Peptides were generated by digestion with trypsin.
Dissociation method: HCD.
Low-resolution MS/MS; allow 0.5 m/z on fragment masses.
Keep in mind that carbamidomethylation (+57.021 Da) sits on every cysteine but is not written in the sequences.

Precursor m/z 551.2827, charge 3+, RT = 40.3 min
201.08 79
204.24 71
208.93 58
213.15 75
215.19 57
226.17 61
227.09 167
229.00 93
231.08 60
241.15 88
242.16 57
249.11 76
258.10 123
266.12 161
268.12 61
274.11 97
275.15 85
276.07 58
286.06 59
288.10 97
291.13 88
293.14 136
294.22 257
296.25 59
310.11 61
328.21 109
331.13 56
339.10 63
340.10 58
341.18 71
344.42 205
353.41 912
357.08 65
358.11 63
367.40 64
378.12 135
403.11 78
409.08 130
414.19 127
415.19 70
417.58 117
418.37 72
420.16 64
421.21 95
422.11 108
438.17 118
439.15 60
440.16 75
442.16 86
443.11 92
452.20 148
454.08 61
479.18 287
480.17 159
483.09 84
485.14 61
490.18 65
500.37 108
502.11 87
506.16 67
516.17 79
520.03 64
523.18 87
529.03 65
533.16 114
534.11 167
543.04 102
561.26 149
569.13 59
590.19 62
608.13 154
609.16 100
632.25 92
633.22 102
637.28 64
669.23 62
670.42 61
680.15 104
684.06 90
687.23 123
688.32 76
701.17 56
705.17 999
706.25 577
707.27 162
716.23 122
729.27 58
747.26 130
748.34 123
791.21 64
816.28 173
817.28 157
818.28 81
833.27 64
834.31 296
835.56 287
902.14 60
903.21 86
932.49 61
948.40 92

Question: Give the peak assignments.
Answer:
- 274.11: y3-NH3
- 291.13: y3
- 353.41: y7(2+)
- 378.12: y4
- 414.19: b3
- 417.58: b7(2+)
- 479.18: y5
- 523.18: b9(2+)
- 561.26: b4
- 590.19: y6-H2O
- 608.13: y6
- 632.25: b5
- 669.23: y13(2+)
- 705.17: y7
- 706.25: y7+i
- 729.27: b6-H2O
- 747.26: b6
- 816.28: b7-H2O
- 834.31: b7

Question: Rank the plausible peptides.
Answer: KWVFADSLPETSSGK
Probability correct: 99%

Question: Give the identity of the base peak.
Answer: mz=705.17; ion=y7; description=the last 7 residues (PETSSGK), charge 1+

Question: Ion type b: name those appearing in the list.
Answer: b3, b4, b5, b6, b7 and b9.

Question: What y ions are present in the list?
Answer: y3, y4, y5, y6, y7 and y13.

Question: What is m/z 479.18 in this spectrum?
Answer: The ion observed at m/z 479.18 is y5. It represents the last 5 residues (TSSGK), charge 1+.